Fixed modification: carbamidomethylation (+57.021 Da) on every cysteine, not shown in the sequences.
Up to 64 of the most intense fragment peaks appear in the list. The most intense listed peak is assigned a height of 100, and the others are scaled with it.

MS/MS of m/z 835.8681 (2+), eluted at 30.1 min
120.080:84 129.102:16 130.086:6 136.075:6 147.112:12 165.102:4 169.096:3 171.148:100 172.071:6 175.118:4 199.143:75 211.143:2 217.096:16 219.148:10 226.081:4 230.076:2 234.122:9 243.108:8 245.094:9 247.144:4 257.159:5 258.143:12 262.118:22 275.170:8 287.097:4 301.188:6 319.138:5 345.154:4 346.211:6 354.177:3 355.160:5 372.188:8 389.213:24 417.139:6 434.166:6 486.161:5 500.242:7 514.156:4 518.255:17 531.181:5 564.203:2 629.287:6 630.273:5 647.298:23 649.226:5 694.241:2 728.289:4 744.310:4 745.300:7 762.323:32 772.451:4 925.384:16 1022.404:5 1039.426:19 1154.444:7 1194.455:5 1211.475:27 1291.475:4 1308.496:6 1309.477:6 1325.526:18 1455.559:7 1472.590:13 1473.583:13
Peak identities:
171.148	a2
120.080	immonium F
199.143	b2
762.323	y6
1211.475	y10
389.213	y3
647.298	y5
262.118	int. FN
1039.426	y8
1325.526	y11
518.255	y4
925.384	y7
129.102	y1-H2O
1473.583	y12 iso1
1472.590	y12
258.143	y2-NH3
147.112	y1
219.148	int. VF-CO
234.122	int. FN-CO
275.170	y2
372.188	y3-NH3
243.108	int. NQ
745.300	y6-NH3
1154.444	y9
500.242	y4-H2O
1455.559	y12-NH3
136.075	immonium Y
629.287	y5-H2O
130.086	y1-NH3
172.071	int. NG
1308.496	y11-NH3
434.166	int. FNGD
346.211	b3
1194.455	y10-NH3
319.138	int. FNG
257.159	y2-H2O
1022.404	y8-NH3
630.273	y5-NH3
728.289	y12-NH3 2+
744.310	y6-H2O
287.097	int. NGD
247.144	int. VF
230.076	int. DN
Likeliest peptide: VVFNGDNYDEENQK (prob. 99%)
Molecular formula: C71H103N19O28; Error: -0.2 ppm; Explained intensity: 87%; Protein's organism: Phaeodactylum tricornutum

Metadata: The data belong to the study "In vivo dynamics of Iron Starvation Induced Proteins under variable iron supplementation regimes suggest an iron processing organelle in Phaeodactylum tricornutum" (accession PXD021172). Species of origin: Phaeodactylum tricornutum. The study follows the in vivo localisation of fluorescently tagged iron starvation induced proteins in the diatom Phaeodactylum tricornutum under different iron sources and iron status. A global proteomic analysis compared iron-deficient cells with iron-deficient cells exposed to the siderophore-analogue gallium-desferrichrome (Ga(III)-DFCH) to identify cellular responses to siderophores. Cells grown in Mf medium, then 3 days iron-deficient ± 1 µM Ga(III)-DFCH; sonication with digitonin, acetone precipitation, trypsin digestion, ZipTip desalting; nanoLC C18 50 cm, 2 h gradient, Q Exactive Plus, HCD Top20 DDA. Sample details: material: cells. Protein cleavage by trypsin. The mass spectrometer was Q Exactive Plus.